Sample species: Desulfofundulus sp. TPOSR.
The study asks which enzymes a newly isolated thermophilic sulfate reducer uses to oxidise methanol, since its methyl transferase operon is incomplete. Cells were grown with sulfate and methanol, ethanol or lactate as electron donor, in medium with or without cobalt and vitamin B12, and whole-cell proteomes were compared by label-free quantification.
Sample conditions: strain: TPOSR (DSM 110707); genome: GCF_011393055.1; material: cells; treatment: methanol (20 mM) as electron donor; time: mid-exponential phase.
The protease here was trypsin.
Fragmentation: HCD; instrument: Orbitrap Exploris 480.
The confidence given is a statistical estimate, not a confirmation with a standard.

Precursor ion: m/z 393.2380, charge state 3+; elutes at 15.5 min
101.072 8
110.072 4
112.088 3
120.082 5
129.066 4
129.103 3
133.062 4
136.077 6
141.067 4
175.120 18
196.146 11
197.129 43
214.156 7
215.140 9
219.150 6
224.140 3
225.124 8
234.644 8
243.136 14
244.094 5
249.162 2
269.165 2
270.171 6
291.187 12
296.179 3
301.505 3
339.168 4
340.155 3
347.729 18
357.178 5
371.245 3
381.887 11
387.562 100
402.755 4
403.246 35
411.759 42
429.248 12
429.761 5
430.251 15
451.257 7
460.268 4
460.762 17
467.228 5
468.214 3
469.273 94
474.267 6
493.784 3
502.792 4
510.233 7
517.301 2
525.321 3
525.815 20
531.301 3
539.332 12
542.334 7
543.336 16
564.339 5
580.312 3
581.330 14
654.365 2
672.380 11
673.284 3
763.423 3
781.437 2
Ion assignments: y1 +R = 175.12, y3(2+) +HR = 234.64, y4(2+) +L = 291.19, y5(2+) +L = 347.73, y6(2+) +Q = 411.76, y8(2+) +LN = 525.32, y3-17 = 451.26, y4-17 = 564.34, y6-17(2+) = 403.25, y7-17(2+) = 460.27, b2-18 = 224.14, b2-17 = 225.12, b3-17 = 339.17, b4-17 = 467.23, b5-17 = 580.31, b8-17(2+) = 493.78, a1 = 101.07, a2 = 214.16, precursor-17(3+) = 387.56, immonium H = 110.07, immonium R-17 = 112.09
Peptide call: QLNQLLHRR, probability 0.99
Error: +6.9 ppm | Backbone bonds with an ion: 6 of 8 | Source protein: Pyruvate, phosphate dikinase (GFC01_02845, A0A6N7INL0) | Protein positions: 372-380 | Measured neutral mass: 1176.692 Da | Order not fixed by the main ion series: L2-N3, H7-R8